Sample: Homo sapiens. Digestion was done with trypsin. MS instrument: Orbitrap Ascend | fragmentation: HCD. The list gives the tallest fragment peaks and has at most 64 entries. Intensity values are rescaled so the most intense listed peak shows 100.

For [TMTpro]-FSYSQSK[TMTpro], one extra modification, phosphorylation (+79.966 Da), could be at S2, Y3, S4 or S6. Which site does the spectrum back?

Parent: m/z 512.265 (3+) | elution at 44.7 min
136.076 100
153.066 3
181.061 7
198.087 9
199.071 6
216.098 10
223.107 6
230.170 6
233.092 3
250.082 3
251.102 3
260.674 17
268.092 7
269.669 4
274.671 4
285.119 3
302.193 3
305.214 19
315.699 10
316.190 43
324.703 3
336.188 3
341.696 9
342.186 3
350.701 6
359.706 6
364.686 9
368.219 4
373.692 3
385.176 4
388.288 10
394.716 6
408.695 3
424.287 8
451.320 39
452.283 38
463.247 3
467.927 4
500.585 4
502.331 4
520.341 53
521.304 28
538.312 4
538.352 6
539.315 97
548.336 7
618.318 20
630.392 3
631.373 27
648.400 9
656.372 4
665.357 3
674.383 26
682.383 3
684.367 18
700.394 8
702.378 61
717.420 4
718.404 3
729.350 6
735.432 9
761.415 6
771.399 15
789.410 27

Putting the modification on S6 matches y(3)++ at 373.692, y(2) at 618.318 and b(4) at 789.410; putting it on S4 does not. S6 fits y(2) at 618.318, b(3) at 702.378 and b(4) at 789.410; the alternative, Y3, fails to. Supporting ion data: b(2) at 539.315, b(3) at 702.378 and b(4) at 789.410. Fit: S6, not S2. It is on S6, making the peptide [TMTpro]-FSYSQS[Phospho]K[TMTpro].

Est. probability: 99%
Matched peaks:
m/z 136.076: Y immonium
m/z 198.087: int. SQ-H2O
m/z 216.098: int. SQ
m/z 223.107: int. SY-CO
m/z 233.092: int. SY-H2O
m/z 251.102: int. SY
m/z 260.674: y(2)-H3PO4++
m/z 305.214: tag ion
m/z 324.703: y(3)-H3PO4++
m/z 364.686: y(3)-H2O++
m/z 368.219: y(4)-H3PO4++
m/z 373.692: y(3)++
m/z 408.695: y(4)-NH3++
m/z 424.287: a(1)
m/z 451.320: y(1)
m/z 452.283: b(1)
m/z 520.341: y(2)-H3PO4
m/z 521.304: b(2)-H2O
m/z 539.315: b(2)
m/z 618.318: y(2)
m/z 648.400: y(3)-H3PO4
m/z 674.383: a(3)
m/z 684.367: b(3)-H2O
m/z 702.378: b(3)
m/z 729.350: y(3)-NH3
m/z 735.432: y(4)-H3PO4
m/z 761.415: a(4)
m/z 771.399: b(4)-H2O
m/z 789.410: b(4)